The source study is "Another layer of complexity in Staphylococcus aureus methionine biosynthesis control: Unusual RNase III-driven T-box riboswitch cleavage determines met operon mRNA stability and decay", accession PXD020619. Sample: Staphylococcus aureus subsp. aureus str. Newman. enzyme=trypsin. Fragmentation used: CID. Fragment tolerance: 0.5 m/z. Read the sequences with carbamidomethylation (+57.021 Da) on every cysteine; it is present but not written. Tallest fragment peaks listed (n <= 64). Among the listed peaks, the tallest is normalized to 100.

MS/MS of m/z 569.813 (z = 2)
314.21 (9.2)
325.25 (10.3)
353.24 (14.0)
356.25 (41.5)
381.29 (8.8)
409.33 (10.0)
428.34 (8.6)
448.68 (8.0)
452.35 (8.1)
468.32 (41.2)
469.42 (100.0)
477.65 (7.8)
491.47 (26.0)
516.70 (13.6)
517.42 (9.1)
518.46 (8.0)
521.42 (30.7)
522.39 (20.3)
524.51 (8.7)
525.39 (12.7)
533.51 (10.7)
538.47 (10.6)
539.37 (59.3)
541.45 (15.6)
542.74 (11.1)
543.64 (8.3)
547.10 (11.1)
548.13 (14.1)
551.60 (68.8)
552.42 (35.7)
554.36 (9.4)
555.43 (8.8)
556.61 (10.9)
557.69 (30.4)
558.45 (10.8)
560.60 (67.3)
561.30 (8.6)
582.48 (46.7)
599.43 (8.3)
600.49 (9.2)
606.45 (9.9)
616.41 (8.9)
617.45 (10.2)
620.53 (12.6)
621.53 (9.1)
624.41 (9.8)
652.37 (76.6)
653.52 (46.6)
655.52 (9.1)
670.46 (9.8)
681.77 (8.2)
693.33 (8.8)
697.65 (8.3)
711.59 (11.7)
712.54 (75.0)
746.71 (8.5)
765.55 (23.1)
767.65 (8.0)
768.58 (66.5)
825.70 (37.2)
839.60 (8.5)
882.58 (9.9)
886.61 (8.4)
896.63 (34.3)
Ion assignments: 356.25 = y3 +NSK[+8.0142], 469.42 = y4 +I, 582.48 = y5 +I, 653.52 = y6 +A, 768.58 = y7 +D, 839.60 = y8 +A, 896.63 = y9 +G, 670.46 = b7, 452.35 = y4-NH3, 353.24 = b4-H2O, 468.32 = b5-H2O, 539.37 = b6-H2O, 765.55 = b8-H2O, 560.60 = precursor-H2O++
Plausible peptides:
1. ELGADAIINSK[+8.0142], 0.99
PTMs: a heavy SILAC label on K11; Molecular formula: C42[13C]6H83N11[15N]2O18; Matched intensity: 41%; Bonds covered: 7 of 10; Protein match: Alcohol dehydrogenase (adh, Q99W07); Order not shown by the fragments: E1-L2, N9-K11